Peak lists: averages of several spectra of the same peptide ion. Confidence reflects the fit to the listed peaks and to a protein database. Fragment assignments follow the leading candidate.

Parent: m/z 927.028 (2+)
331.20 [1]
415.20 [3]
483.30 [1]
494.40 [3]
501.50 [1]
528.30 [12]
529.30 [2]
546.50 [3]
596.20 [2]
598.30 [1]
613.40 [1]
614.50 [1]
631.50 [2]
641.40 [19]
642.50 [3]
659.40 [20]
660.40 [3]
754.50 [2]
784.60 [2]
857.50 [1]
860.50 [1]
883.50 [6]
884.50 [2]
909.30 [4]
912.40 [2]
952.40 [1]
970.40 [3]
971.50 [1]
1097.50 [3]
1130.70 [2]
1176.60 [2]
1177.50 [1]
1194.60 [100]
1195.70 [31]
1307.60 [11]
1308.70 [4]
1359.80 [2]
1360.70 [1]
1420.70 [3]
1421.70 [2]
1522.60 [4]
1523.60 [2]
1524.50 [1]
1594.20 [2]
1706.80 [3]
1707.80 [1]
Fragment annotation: 331.20 -> y3; 494.40 -> y4; 883.50 -> y7; 1097.50 -> y9; 1194.60 -> y10; 1307.60 -> y11; 1420.70 -> y12; 546.50 -> b5; 659.40 -> b6; 857.50 -> b8; 970.40 -> b9; 1359.80 -> b12; 1522.60 -> b13; 1706.80 -> b15; 1176.60 -> y10-H2O; 415.20 -> b4-H2O; 528.30 -> b5-H2O; 641.40 -> b6-H2O; 631.50 -> a6; 529.30 -> b5-H2O+i; 642.50 -> b6-H2O+i; 660.40 -> b6+i; 884.50 -> y7+i; 971.50 -> b9+i; 1195.70 -> y10+i; 1308.70 -> y11+i; 1360.70 -> b12+i; 1421.70 -> y12+i; 1523.60 -> b13+i; 1707.80 -> b15+i
Match: TLAFLIPTIEM(+15.99)LYALK (99%)
Mods: oxidation on M11
Intensity explained: 91%
Cleavages seen: 9 of 15
From protein: ATP-dependent RNA helicase has1 (has1, Q09916)
Position in protein: 140-155

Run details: Organism(s): Schizosaccharomyces pombe. Ion dissociation was performed by CID. Low-resolution MS/MS; allow 0.5 m/z on fragment masses.